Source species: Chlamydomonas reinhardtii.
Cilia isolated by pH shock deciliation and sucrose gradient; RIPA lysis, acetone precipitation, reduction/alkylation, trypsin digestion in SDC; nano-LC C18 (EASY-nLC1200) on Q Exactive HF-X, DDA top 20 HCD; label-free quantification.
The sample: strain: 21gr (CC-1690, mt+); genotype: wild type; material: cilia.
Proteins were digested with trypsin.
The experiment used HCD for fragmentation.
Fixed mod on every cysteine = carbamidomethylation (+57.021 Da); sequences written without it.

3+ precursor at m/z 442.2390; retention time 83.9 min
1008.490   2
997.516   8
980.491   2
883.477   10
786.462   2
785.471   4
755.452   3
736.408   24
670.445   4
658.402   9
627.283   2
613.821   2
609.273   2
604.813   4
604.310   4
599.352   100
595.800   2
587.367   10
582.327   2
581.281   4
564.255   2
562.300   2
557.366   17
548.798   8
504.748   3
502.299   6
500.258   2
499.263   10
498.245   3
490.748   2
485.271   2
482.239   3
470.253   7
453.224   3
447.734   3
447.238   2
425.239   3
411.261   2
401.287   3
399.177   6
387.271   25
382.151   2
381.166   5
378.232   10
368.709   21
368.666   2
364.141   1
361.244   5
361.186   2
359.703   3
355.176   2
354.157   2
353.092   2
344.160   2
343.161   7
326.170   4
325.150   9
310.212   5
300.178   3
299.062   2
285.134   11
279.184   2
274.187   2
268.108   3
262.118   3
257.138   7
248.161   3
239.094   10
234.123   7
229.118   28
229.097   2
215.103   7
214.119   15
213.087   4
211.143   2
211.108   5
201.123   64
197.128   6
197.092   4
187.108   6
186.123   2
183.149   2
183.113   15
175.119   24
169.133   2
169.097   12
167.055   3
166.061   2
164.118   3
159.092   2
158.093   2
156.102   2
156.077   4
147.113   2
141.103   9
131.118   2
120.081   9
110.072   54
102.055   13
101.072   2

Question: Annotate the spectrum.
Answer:
175.119	y1
274.187	y2
387.271	y3
502.299	y4
599.352	y5
300.178	y5^2
736.408	y6
368.709	y6^2
883.477	y7
997.516	y8
499.263	y8^2
548.798	y9^2
229.118	b2
158.093	y1-17
485.271	y4-17
582.327	y5-17
359.703	y6-18^2
980.491	y8-17
490.748	y8-17^2
604.310	y10-18^2
211.108	b2-18
201.123	a2
186.123	int VN-28
213.087	int PD
214.119	int VN
234.123	int NF-28
257.138	int FH-28
262.118	int NF
285.134	int FH
325.150	int EVN-18
326.170	int PDL
343.161	int EVN
361.186	int VNF
399.177	int NFH
498.245	int VNFH
102.055	immonium E
110.072	immonium H
120.081	immonium F
604.813	y10-18^2 13C

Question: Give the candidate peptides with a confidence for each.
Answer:
1. VEVNFHPDLVR	99%
Apparently also in the isolation window: VDIPVLTK [z=2] - y1 147.113, b2 215.103, y2 248.161, y3 361.244, b4 425.239, y5 557.366, y6 670.445, y7 785.471